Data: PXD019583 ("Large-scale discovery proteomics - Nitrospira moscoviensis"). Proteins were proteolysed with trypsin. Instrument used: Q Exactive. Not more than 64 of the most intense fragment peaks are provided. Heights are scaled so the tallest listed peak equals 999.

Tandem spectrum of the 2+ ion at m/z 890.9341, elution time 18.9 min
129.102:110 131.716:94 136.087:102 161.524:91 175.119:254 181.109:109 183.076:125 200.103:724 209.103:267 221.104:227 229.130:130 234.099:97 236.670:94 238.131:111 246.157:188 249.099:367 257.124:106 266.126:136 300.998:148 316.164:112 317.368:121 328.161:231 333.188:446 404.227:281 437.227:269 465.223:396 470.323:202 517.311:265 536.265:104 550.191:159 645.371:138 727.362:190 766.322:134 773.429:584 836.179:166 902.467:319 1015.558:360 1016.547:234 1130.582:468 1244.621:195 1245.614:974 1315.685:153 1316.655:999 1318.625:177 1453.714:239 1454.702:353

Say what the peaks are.
175.119 (y(1)); 246.157 (y(2)); 333.188 (y(3)); 404.227 (y(4)); 517.311 (y(5)); 645.371 (y(6)); 773.429 (y(7)); 902.467 (y(8)); 1015.558 (y(9)); 1130.582 (y(10)); 1245.614 (y(11)); 1316.655 (y(12)); 1453.714 (y(13)); 727.362 (y(13)++); 200.103 (b(2)); 328.161 (b(3)); 465.223 (b(4)); 536.265 (b(5)); 766.322 (b(7)); 229.130 (y(2)-NH3); 316.164 (y(3)-NH3); 183.076 (b(2)-NH3); 437.227 (a(4)); 181.109 (internal-HA-CO); 209.103 (internal-HA); 238.131 (internal-QH-CO); 257.124 (internal-QQ); 266.126 (internal-QH)

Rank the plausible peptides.
AQQHAN[Deamidated]DLEQQLASAR
How sure: 0.99

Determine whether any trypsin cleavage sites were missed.
Zero.

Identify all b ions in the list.
b2, b3, b4, b5 and b7.